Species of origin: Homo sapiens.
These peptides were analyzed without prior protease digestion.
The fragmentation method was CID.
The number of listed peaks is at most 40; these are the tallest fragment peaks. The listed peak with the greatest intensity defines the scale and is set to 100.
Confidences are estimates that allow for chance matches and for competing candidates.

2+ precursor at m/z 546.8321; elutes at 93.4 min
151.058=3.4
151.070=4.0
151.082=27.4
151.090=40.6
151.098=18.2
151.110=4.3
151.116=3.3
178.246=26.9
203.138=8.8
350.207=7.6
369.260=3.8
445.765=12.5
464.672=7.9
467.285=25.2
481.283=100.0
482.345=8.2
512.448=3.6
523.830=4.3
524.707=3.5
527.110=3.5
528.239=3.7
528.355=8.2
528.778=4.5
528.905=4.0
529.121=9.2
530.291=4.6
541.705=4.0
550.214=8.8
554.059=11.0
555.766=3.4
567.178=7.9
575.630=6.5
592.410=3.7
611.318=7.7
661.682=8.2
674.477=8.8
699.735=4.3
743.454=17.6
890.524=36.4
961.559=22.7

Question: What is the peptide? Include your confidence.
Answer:
* RVLLGGFFAL, 0.99

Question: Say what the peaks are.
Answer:
481.283 → b9²⁺
890.524 → b8
961.559 → b9
743.454 → b7
445.765 → b8²⁺
203.138 → y2
482.345 → b4
611.318 → y6
350.207 → y3
369.260 → b3

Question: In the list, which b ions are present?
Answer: b3, b4, b7, b8 and b9.

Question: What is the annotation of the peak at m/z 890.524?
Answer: m/z 890.524 is labelled b8, which refers to the first 8 residues (RVLLGGFF), charge 1+.

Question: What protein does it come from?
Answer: Transmembrane protein 35B (TMEM35B, Q8NCS4), residues 9 to 18.